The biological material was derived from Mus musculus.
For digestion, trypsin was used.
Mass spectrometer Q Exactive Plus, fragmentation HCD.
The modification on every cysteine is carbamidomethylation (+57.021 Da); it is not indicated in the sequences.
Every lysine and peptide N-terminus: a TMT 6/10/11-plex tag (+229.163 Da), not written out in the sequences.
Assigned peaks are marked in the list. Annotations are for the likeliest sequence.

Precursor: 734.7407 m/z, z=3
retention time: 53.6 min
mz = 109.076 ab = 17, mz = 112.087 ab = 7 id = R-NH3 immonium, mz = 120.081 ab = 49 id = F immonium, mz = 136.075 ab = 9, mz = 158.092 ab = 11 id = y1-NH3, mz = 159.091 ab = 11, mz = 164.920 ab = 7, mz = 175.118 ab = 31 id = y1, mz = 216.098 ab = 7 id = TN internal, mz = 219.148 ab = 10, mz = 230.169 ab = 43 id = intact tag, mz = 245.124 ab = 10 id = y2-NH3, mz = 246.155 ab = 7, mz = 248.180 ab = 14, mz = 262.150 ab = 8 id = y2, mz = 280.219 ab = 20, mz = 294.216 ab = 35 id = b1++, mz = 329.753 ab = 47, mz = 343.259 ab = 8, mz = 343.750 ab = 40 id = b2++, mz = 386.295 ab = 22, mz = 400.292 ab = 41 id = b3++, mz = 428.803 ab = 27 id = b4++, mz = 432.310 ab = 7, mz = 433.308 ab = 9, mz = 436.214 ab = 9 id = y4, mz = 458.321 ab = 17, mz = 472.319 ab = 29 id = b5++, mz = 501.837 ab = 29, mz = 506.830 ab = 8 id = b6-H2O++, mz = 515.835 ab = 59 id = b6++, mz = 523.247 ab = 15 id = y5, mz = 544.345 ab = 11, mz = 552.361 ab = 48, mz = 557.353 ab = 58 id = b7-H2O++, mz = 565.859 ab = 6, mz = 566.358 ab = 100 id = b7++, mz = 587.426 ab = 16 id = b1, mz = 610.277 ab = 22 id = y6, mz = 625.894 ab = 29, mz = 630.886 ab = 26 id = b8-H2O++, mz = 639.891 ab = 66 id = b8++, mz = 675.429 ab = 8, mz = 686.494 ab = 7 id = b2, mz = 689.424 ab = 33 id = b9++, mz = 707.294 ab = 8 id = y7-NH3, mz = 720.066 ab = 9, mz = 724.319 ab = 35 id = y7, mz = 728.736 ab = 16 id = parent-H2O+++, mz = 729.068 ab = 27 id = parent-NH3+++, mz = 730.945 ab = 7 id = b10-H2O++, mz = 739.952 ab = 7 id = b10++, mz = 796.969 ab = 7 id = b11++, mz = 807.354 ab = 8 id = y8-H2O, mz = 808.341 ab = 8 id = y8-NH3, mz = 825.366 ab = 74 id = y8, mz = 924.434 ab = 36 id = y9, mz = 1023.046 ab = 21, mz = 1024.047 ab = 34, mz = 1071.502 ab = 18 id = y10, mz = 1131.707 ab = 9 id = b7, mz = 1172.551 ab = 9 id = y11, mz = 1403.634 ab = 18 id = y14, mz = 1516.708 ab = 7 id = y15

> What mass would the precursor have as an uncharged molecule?
Neutral mass: 2201.200 Da; formula: (m/z − 1.00728) × 3.

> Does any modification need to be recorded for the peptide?
No, none to report.

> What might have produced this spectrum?
#1 KVLGSSTFVTNSSSSSR | 99%

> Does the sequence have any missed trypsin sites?
Count: 1. Location: after K1.

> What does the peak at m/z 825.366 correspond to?
That peak, m/z 825.366, is y8: the last 8 residues (TNSSSSSR), charge 1+.

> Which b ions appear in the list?
b1, b2, b3, b4, b5, b6, b7, b8, b9, b10 and b11.

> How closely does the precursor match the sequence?
Error in ppm: -2.5 (calculated m/z 734.7425).